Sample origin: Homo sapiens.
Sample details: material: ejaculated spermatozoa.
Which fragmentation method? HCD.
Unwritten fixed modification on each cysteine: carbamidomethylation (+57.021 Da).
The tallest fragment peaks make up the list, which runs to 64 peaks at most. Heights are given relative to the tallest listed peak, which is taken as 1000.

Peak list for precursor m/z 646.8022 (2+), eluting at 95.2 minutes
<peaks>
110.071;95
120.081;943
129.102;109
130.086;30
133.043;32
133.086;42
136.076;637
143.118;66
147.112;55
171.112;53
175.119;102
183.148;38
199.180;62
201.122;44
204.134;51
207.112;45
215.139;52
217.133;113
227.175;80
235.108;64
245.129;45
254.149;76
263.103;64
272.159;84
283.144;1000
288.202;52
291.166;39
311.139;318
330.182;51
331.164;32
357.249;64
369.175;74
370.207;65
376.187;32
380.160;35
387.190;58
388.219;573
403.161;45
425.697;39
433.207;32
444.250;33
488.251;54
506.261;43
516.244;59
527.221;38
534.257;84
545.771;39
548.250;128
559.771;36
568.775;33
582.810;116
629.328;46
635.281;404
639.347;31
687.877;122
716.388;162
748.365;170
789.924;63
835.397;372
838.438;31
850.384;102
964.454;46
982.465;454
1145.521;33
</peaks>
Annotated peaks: {"147.112": "y1 +K", "204.134": "y2 +G", "291.166": "y3 +S", "388.219": "y4 +P", "548.250": "y5 +C", "635.281": "y6 +S", "748.365": "y7 +I", "835.397": "y8 +S", "982.465": "y9 +F", "1145.521": "y10 +Y", "311.139": "b2 +FY", "129.102": "y1-H2O", "130.086": "y1-NH3", "370.207": "y4-H2O", "964.454": "y9-H2O", "283.144": "a2", "201.122": "SI internal", "207.112": "FS-CO internal", "235.108": "FS internal", "120.081": "imm. F", "133.043": "imm. C(cam)", "136.076": "imm. Y"}
Suggested sequence: FYFSISCPSGK
Probability: 0.99
Molecular formula: C60H85N13O17S; Monoisotopic mass: 1291.5907 Da; Precursor mass error: -0.7 ppm; Matched intensity: 69%; Bond coverage: 10 of 10; Organism: Homo sapiens; Neutral mass: 1291.590 Da